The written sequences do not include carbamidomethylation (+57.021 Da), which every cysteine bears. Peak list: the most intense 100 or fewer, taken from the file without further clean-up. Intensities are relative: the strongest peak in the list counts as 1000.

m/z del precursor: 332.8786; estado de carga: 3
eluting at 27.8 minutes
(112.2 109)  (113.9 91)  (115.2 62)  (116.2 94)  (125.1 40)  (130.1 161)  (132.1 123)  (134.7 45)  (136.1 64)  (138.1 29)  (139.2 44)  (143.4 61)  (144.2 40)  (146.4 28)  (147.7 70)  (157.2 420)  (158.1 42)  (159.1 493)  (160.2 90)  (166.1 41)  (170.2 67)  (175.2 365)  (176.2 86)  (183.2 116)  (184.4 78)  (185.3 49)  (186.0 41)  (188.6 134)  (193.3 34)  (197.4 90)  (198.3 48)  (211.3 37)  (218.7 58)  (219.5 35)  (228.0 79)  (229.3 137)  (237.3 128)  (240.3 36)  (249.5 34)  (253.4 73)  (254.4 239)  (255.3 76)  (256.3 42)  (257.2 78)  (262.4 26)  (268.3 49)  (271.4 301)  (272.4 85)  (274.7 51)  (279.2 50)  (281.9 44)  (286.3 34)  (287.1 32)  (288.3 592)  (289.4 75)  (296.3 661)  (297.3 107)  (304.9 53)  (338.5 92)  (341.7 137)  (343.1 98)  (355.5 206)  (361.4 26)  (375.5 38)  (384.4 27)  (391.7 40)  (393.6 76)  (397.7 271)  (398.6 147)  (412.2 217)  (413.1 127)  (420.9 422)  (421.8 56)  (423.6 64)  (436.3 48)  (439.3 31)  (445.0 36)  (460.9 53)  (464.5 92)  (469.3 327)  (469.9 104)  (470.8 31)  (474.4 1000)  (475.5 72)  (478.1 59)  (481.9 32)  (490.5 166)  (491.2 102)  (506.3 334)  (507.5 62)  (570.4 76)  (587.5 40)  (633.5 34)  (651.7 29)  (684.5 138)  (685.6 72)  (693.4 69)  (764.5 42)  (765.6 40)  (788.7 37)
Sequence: RRPLWLR
Match probability: 0.99
PTMs: none
Chemical formula: C46H77N17O8
Theoretical neutral mass: 995.6141 Da
Share of listed intensity explained: 39%
Cleavages seen: 6 of 6
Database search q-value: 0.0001
Measured neutral mass: 995.614 Da
Order taken from the database: none
Interpreted peaks:
157.2: y1-H2O or b2^2+
159.1: imm. W
175.2: y1
288.3: y2
296.3: b2-NH3
343.1: y5^2+
355.5: b5^2+
420.9: y6^2+
474.4: y3
475.5: y3 M+1
587.5: y4
684.5: y5
685.6: y5 M+1

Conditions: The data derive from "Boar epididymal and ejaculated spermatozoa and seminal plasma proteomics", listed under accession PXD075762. Sample source (organism): Sus scrofa domesticus. SDS protein extraction, SDS-PAGE (4-20%) cut into 20 bands, in-gel digestion, C18 zip-tip cleanup; nanoLC (PepMap C18 50 cm, 90 min gradient) on LTQ Orbitrap Velos, positive DDA top-20 CID. Experimental condition: strain: Pietrain; material: epididymal spermatozoa; health: mature fertile; fraction: gel band 14; extract: SDS extraction, SDS-PAGE in-gel tryptic digest. Proteins were proteolysed with trypsin. The instrument in this experiment was LTQ Orbitrap Velos; ions were fragmented by CID. The fragment scans are low resolution (about ±0.5 m/z).